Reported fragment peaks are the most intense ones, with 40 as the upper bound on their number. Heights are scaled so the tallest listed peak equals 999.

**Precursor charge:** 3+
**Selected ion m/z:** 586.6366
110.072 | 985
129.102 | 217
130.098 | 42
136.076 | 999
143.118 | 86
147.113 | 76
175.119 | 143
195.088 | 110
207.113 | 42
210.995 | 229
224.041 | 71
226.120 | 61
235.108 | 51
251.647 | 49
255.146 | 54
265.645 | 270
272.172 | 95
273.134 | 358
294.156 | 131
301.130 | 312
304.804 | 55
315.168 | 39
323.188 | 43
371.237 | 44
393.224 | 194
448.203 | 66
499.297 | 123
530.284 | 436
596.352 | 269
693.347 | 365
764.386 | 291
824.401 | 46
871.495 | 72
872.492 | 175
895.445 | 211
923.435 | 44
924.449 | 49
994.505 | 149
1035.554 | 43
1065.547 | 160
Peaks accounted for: 175.119 -> y1 +R | 272.172 -> y2 +P | 371.237 -> y3 +V | 499.297 -> y5 +GA | 596.352 -> y6 +P | 824.401 -> y8 +N[Ammonia-loss]M | 895.445 -> y9 +A | 994.505 -> y10 +V | 1065.547 -> y11 +A | 195.088 -> b2 +HG | 294.156 -> b3 +V | 393.224 -> b4 +V | 530.284 -> b5 +H | 265.645 -> b5(2+) | 693.347 -> b6 +Y | 764.386 -> b7 +A | 255.146 -> y2-NH3 | 207.113 -> internal YA-CO | 226.120 -> internal PGA | 235.108 -> internal YA | 273.134 -> internal HY-CO | 301.130 -> internal HY | 110.072 -> immonium H | 136.076 -> immonium Y
Peptide candidates:
* HGVVHYAVAN[Ammonia-loss]MPGAVPR (0.70)
* another sequence or form (0.30)
Precursor neutral mass: 1756.888 Da

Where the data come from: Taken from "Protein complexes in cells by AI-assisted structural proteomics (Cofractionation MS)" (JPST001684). Species sampled: Bacillus subtilis subsp. subtilis str. 168. The sample: strain: 168. enzyme=trypsin. The instrument was Q Exactive.